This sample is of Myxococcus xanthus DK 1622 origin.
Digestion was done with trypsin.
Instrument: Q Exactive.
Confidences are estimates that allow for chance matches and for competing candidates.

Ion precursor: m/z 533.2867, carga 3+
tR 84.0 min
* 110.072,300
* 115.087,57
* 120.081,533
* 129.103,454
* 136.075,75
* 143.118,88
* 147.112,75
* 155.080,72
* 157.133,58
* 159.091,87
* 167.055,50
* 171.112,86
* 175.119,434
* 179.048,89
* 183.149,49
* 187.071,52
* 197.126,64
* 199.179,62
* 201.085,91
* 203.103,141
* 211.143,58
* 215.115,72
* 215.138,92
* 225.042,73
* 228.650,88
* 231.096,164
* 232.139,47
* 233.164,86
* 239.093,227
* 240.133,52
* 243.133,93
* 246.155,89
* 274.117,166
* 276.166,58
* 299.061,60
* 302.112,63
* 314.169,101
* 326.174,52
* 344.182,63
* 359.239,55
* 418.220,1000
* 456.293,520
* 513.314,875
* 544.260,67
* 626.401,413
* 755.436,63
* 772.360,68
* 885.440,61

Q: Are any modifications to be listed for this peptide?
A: No, nothing to report.

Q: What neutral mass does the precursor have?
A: 1596.838 Da, from (m/z − 1.00728) × 3.

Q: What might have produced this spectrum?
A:
  TELEALDAELGPLAR (prob. 0.99)

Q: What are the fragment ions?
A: y5 (513.31), y4 (456.29), y1 (175.12), y6 (626.40), b2 (231.10), a2 (203.10), internal LEA (314.17), y2 (246.16), y4²⁺ (228.65), b7 (772.36), b5 (544.26), b3 (344.18), y7 (755.44), y3 (359.24), b3-H2O (326.17)

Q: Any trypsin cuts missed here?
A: None present.